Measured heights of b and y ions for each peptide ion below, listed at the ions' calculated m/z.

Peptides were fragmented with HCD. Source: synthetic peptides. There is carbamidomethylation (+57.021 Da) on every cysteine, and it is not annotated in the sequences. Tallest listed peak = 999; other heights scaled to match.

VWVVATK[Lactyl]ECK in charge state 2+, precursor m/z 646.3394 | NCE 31
[147.113,108] <y1>,[286.155,999] <b2>,[307.143,1] <y2>,[385.223,207] <b3>,[484.292,17] <b4>,[555.329,6] <b5>,
[596.805,6] <y9^2>,[656.377,22] <b6>,[737.350,3] <y5>,[856.493,4] <b7>,[1006.524,6] <y8>

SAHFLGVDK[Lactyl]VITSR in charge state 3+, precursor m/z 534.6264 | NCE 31
[175.119,130] <y1>,[238.645,50] <y4^2>,[262.151,107] <y2>,[288.179,17] <y5^2>,[296.135,147] <b3>,[363.199,489] <y3>,
[388.237,26] <y6^2>,[414.206,9] <b8^2>,[443.204,145] <b4>,[445.751,5] <y7^2>,[476.283,999] <y4>,[514.264,98] <b9^2>,
[556.288,136] <b5>,[563.798,4] <b10^2>,[575.351,537] <y5>,[580.338,5] <y10^2>,[613.309,148] <b6>,[620.340,3] <b11^2>,
[670.864,2] <b12^2>,[712.378,182] <b7>,[714.380,13] <b13^2>,[775.467,58] <y6>,[827.405,133] <b8>,[890.494,59] <y7>,
[1027.521,124] <b9>,[1046.584,4] <y9>,[1126.589,41] <b10>,[1159.668,3] <y10>,[1239.673,1] <b11>

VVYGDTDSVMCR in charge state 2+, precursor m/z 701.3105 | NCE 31
[175.119,181] <y1>,[199.144,790] <b2>,[335.150,70] <y2>,[362.207,52] <b3>,[466.190,264] <y3>,[534.256,3] <b5>,
[565.258,127] <y4>,[602.242,53] <y10^2>,[652.291,427] <y5>,[750.330,4] <b7>,[767.317,265] <y6>,[868.365,325] <y7>,
[983.392,260] <y8>,[1040.414,764] <y9>,[1203.477,999] <y10>,[1302.545,33] <y11>

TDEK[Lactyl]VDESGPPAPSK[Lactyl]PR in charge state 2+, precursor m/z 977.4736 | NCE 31
[175.119,135] <y1>,[217.082,90] <b2>,[272.172,399] <y2>,[346.124,87] <b3>,[461.261,165] <y8^2>,[472.288,68] <y3>,
[546.241,597] <b4>,[559.320,61] <y4>,[645.309,235] <b5>,[656.373,999] <y5>,[698.317,4] <b13^2>,[727.410,80] <y6>,
[760.336,107] <b6>,[824.462,118] <y7>,[889.379,86] <b7>,[921.515,829] <y8>,[976.411,27] <b8>,[1033.432,15] <b9>,
[1065.569,328] <y10>,[1194.611,181] <y11>,[1309.638,374] <y12>,[1408.707,202] <y13>,[1608.823,23] <y14>,[1852.892,19] <y16>

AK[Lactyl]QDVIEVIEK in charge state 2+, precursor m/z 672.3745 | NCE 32
[147.113,288] <y1>,[272.160,999] <b2>,[276.155,188] <y2>,[389.239,216] <y3>,[400.219,127] <b3>,[428.724,30] <b7^2>,
[488.308,281] <y4>,[515.246,60] <b4>,[534.800,3] <b9^2>,[536.798,7] <y9^2>,[614.314,35] <b5>,[617.350,212] <y5>,
[636.856,86] <y10^2>,[727.398,24] <b6>,[730.435,241] <y6>,[829.503,75] <y7>,[856.441,52] <b7>,[944.530,384] <y8>,
[955.509,2] <b8>,[1068.594,6] <b9>,[1072.589,640] <y9>,[1197.636,3] <b10>

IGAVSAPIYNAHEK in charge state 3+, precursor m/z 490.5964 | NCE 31
[147.113,553] <y1>,[171.113,999] <b2>,[207.111,13] <y3^2>,[242.150,466] <b3>,[276.155,103] <y2>,[341.218,154] <b4>,
[381.182,49] <y6^2>,[413.214,225] <y3>,[428.250,10] <b5>,[484.251,43] <y4>,[486.251,630] <y8^2>,[499.287,208] <b6>,
[521.769,107] <y9^2>,[596.340,57] <b7>,[598.294,247] <y5>,[650.338,5] <y12^2>,[709.424,18] <b8>,[761.358,510] <y6>,
[872.488,10] <b9>,[874.442,110] <y7>,[971.495,580] <y8>,[1042.532,125] <y9>,[1129.564,55] <y10>